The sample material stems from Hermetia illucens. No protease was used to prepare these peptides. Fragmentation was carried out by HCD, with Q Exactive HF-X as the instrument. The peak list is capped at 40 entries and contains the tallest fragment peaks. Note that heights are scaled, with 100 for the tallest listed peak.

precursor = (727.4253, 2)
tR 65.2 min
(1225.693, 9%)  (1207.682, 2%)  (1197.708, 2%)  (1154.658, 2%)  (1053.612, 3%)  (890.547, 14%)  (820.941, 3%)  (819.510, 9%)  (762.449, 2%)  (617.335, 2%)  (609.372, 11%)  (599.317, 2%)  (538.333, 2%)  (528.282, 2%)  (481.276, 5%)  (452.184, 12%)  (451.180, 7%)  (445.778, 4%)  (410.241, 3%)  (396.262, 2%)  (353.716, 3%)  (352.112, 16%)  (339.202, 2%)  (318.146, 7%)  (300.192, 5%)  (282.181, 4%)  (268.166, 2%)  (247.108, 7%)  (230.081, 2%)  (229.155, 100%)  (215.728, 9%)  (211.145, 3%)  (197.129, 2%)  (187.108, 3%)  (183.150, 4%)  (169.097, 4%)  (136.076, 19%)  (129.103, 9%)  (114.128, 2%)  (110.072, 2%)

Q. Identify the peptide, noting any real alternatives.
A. {"KPGLAAAPLAYTAPL": 0.99}

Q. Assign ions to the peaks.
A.
y2	229.155
imm. Y	136.076
b10	890.547
b7	609.372
b13	1225.693
b9	819.510
internal PGLAAA	481.276
y3	300.192
internal AP	169.097
y3-18	282.181
b10^2	445.778
b11	1053.612
b8^2	353.716
y2-18	211.145
internal PGLAA	410.241
b13-18	1207.682
b6	538.333
internal PGL	268.166
internal PGLA	339.202
a13	1197.708
b4	396.262
b12	1154.658
y6-18	617.335

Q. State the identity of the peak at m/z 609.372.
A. What appears at m/z 609.372 is b7, namely the first 7 residues (KPGLAAA), charge 1+.